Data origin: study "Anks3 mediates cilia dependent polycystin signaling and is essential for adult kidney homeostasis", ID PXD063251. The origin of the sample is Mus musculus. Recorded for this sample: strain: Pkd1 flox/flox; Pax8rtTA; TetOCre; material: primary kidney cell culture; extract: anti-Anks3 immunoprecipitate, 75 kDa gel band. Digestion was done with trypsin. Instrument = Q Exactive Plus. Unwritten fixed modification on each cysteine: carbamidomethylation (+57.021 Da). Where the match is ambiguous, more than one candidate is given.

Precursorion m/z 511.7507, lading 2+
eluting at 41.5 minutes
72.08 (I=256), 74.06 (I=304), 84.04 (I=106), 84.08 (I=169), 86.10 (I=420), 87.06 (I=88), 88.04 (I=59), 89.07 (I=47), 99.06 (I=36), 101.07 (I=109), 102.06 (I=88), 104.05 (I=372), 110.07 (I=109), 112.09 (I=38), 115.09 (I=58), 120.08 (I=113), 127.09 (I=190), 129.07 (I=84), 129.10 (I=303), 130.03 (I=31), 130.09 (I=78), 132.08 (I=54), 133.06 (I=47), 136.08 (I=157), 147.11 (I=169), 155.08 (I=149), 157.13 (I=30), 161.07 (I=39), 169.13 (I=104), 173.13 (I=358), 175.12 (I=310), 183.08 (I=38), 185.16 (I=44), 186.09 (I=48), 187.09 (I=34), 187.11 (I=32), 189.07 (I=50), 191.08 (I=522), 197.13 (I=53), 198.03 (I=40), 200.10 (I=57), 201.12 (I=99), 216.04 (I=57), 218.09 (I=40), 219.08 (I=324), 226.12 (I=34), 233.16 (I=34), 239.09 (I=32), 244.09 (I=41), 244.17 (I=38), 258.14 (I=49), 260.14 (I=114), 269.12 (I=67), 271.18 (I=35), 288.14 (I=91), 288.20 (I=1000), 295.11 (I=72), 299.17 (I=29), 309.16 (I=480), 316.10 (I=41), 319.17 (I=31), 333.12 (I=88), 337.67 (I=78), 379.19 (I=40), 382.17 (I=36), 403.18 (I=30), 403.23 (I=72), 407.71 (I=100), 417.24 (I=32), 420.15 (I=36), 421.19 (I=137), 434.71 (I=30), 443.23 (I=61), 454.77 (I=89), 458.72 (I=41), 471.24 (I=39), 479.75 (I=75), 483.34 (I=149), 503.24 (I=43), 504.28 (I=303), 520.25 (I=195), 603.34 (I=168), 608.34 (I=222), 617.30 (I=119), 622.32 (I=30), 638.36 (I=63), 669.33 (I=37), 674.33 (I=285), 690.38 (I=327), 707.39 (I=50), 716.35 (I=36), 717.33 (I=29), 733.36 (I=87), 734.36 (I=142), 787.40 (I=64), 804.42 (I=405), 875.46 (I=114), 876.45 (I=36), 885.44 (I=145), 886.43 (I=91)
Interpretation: M(+15.99)ANSVTDLR
How sure: 0.99
Elemental formula: C40H71N13O16S | Theoretical neutral mass: 1021.4862 Da | Precursor error: +0.6 ppm | Matched intensity: 51% | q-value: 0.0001 | Protein: N-alpha-acetyltransferase 35, NatC auxiliary subunit (Naa35, Q6PHQ8) | Protein positions: 184-192 | Measured neutral mass: 1021.487 Da
Peak assignments:
mz,ion
72.08,immonium V
74.06,immonium T
86.10,immonium L/I
87.06,immonium N
88.04,immonium D
104.05,immonium M
112.09,immonium R-NH3
155.08,b2-CH4SO
173.13,internal VT-CO
175.12,y1
186.09,internal AN
187.11,internal SV
191.08,a2
201.12,internal VT
219.08,b2
269.12,b3-CH4SO
271.18,y2-NH3
288.20,y2
316.10,b3-NH3
333.12,b3
403.18,internal SVTD
403.23,y3
420.15,b4
479.75,p-CH4SO²⁺
503.24,p-NH3²⁺
504.28,y4
603.34,y5
690.38,y6
787.40,y7-NH3
804.42,y7
875.46,y8